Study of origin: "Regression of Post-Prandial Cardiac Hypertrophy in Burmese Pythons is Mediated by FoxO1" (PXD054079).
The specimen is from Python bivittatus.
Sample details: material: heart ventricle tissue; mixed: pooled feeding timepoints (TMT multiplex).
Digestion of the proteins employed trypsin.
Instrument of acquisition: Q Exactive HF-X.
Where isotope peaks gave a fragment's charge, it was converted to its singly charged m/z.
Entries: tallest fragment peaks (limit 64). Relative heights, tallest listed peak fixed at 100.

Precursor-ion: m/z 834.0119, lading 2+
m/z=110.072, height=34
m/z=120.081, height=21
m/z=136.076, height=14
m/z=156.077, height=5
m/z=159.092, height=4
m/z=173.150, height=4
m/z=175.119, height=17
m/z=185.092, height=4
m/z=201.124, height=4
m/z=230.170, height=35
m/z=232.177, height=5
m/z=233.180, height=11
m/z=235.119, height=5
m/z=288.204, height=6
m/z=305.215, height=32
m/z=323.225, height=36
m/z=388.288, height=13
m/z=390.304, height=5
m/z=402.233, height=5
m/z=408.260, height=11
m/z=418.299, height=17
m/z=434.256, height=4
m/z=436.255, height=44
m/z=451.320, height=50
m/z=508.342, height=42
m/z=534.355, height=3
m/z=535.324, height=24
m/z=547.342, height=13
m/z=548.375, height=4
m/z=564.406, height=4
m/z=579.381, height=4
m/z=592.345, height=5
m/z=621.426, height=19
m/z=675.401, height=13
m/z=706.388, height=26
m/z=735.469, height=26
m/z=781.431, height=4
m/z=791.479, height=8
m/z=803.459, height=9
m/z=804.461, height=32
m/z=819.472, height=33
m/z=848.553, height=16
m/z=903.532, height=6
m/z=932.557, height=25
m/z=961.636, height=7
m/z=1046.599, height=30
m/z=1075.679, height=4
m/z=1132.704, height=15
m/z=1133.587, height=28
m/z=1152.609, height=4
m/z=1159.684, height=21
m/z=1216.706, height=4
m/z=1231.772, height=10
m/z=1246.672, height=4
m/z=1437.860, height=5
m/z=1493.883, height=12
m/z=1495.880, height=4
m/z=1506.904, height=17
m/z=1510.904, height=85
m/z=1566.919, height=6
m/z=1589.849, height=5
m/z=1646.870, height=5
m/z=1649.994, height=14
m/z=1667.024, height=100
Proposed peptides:
1. [TMTpro]-MVGNLLNIGK[TMTpro]	0.99
Mods: a TMTpro tag on the N-terminus and a TMTpro tag on K10; Calculated mass: 1666.0097 Da; Share of listed intensity explained: 51%; Bonds covered: 9 of 9; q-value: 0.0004; Protein match: F-box only protein 21 isoform X1 (FBXO21, A0A9F5IFV4); Measured neutral mass: 1666.009 Da; Stretches of unproven order: none
Peaks accounted for: 305.215 (whole tag); 408.260 (a1+); 436.255 (b1+); 451.320 (y1+); 508.342 (y2+); 535.324 (b2+); 592.345 (b3+); 621.426 (y3+); 706.388 (b4+); 735.469 (y4+); 791.479 (a5+); 819.472 (b5+); 848.553 (y5+); 932.557 (b6+); 961.636 (y6+); 1046.599 (b7+); 1075.679 (y7+); 1132.704 (y8+); 1159.684 (b8+); 1216.706 (b9+); 1231.772 (y9+); 1667.024 (parent+)